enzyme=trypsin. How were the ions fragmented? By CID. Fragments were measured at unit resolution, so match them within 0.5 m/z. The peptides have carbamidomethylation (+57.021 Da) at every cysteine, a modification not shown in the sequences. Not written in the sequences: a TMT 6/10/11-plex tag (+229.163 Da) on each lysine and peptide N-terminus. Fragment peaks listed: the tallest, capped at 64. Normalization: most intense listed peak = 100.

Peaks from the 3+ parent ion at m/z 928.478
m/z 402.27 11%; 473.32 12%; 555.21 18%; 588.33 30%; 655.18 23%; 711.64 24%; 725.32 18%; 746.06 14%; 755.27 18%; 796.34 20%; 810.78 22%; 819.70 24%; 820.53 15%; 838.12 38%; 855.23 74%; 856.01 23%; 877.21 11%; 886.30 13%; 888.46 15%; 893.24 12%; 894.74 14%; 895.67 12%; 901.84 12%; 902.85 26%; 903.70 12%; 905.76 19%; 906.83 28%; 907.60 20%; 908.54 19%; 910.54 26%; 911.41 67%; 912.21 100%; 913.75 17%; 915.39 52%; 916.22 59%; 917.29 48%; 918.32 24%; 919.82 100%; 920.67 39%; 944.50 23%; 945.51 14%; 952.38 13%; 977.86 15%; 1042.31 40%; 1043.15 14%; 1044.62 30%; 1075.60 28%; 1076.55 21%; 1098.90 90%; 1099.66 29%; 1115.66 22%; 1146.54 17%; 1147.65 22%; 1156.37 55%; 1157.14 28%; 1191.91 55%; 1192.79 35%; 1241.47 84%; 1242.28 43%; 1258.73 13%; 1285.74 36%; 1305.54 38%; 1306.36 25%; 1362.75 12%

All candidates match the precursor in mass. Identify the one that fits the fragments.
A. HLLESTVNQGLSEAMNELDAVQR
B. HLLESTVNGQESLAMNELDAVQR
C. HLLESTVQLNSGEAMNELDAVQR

Answer A: HLLESTVNQGLSEAMNELDAVQR.

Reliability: 0.99
Ion assignments: b18 2+ at 1098.90; b21 2+ at 1241.47; b14 2+ at 855.23; b19 2+ at 1156.37; b20 2+ at 1191.91; b17 2+ at 1042.31; b22 2+ at 1305.54; y5 at 588.33; y9 at 1075.60; b6 at 910.54; b13 2+ at 819.70; b11 2+ at 711.64; y8 at 944.50; b10 2+ at 655.18; y9 M+1 at 1076.55; b12 2+ at 755.27; y10 at 1146.54; b16 2+ at 977.86; b12-H2O 2+ at 746.06; y8 M+1 at 945.51; y4 at 473.32; y12 at 1362.75; y3 at 402.27